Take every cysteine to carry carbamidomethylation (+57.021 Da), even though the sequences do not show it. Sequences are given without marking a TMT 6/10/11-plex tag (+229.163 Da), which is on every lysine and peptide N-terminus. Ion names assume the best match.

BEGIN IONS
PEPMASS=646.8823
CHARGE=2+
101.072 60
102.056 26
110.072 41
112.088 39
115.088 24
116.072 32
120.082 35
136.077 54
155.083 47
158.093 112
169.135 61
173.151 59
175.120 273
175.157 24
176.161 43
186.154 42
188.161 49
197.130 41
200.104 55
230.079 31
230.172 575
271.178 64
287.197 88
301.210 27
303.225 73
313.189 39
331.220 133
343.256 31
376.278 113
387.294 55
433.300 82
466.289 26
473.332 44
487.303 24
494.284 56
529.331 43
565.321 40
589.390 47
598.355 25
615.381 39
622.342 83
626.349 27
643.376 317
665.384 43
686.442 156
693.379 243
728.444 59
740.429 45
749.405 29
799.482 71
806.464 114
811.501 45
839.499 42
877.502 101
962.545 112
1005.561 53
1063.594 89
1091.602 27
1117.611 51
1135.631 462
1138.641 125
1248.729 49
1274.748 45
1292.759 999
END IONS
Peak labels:
ion	m/z
y_1	175.120
y_4	487.303
y_7	728.444
y_8	799.482
y_9	962.545
b_1	331.220
b_2	494.284
b_3	565.321
b_4	622.342
b_5	693.379
b_6	806.464
b_7	877.502
b_8	1005.561
y_1-NH3	158.093
y_2-NH3	271.178
a_1	303.225
a_2	466.289
a_5	665.384
precursor	1292.759
int. AGA	200.104
int. IAQ	313.189
imm(Q)	101.072
imm(R-NH3)	112.088
imm(Y)	136.077
cleaved tag	230.172
Top candidate: TYAGAIAQIR
How sure: high, 99%
Lower-ranked matches: none close
Mods: only the fixed ones
Elemental formula: C55[13C]4H98N15[15N]O16
Calculated mass: 1291.7451 Da
Precursor mass error: +3.8 ppm
Share of listed intensity explained: 57%
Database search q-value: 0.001
Source protein: ABC transporter substrate-binding protein (ttg2D, Q0K680)
Protein's organism: Cupriavidus necator

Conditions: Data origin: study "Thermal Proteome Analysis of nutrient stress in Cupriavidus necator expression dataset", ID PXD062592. The analysed material came from Cupriavidus necator H16. Conditions of this sample: strain: H16; material: cells. Proteolysis was carried out with trypsin. MS/MS acquired on Q Exactive. Peaks come from MaxQuant's processed lists, in which most multiply charged fragments are given as 1+.